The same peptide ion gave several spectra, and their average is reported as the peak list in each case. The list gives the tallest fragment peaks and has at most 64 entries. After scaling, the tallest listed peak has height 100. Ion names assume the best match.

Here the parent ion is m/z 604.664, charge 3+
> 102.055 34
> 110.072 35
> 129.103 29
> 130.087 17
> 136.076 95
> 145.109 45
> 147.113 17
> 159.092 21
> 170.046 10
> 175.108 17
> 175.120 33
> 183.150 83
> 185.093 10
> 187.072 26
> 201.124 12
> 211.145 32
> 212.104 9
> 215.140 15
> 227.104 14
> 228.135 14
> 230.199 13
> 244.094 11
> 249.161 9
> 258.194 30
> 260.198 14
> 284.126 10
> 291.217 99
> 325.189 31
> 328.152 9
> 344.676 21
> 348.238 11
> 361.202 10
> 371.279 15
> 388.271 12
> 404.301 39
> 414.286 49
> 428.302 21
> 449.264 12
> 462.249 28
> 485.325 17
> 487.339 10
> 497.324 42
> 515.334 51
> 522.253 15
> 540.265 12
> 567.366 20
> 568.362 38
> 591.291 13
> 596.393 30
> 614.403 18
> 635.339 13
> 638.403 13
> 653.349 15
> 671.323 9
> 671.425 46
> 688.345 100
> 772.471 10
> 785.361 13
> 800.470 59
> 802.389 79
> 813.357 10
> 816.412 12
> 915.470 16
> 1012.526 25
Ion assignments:
- imm E, 102.06
- whole tag, 145.11
- imm W, 159.09
- y1, 175.12
- internal-PI-CO, 183.15
- internal-GE, 187.07
- internal-PI, 211.15
- internal-NP, 212.10
- internal-EP, 227.10
- internal-IN, 228.14
- a1, 230.20
- b1, 258.19
- internal-GEP, 284.13
- internal-PIN, 325.19
- internal-PET, 328.15
- y5^2+, 344.68
- y2, 361.20
- b2, 371.28
- b3, 428.30
- y3, 462.25
- a4, 487.34
- b4-H2O, 497.32
- b4, 515.33
- y4, 591.29
- b5-H2O, 596.39
- b5, 614.40
- y5-NH3, 671.32
- b6, 671.43
- y5, 688.35
- a7, 772.47
- y6-NH3, 785.36
- b7, 800.47
- y6, 802.39
- y7, 915.47
- y8, 1012.53
Interpretation: [+144.1021]-ILGSVGEPINPETWR
Confidence: 99%
PTMs: an iTRAQ 4-plex tag on the N-terminus
Elemental formula: C79[13C]3H130N21[15N]O24
Theoretical neutral mass: 1810.9699 Da
Stretches of unproven order: none

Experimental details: The analysed material came from Plasmodium falciparum. The method of fragmentation was HCD.